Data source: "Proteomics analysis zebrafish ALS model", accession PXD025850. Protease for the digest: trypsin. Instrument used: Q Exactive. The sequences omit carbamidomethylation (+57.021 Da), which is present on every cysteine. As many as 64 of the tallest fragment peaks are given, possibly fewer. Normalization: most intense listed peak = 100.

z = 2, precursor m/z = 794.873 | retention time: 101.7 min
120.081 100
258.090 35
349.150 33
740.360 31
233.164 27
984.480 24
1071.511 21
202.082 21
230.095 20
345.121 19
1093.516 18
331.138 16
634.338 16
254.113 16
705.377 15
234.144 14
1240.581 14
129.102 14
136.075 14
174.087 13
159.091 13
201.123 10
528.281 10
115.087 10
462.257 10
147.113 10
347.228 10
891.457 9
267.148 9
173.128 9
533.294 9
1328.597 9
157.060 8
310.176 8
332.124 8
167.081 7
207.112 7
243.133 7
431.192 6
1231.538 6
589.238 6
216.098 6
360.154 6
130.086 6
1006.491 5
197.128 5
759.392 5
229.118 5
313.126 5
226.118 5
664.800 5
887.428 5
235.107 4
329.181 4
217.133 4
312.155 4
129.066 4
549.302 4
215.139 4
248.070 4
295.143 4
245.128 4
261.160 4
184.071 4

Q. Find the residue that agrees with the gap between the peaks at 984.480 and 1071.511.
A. The two peaks differ by 87.031; this matches serine (S), residue mass 87.032.

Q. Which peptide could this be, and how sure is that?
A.
1. FIPCSPFPDFAYK, 0.90

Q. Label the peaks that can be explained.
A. 120.081 (immonium F), 129.102 (y1-H2O), 130.086 (y1-NH3), 136.075 (immonium Y), 147.113 (y1), 233.164 (a2), 261.160 (b2), 310.176 (y2), 345.121 (internal-PCS), 360.154 (internal-FPD), 431.192 (internal-PDFA), 528.281 (y4), 664.800 (y11++), 740.360 (y6), 887.428 (y7), 984.480 (y8), 1071.511 (y9), 1231.538 (y10), 1328.597 (y11)

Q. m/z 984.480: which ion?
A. The ion y8 accounts for m/z 984.480: the last 8 residues (PFPDFAYK), charge 1+.

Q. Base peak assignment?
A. The m/z 120.081 peak is immonium F, meaning the immonium ion of phenylalanine.

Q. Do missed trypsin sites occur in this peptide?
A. None were missed.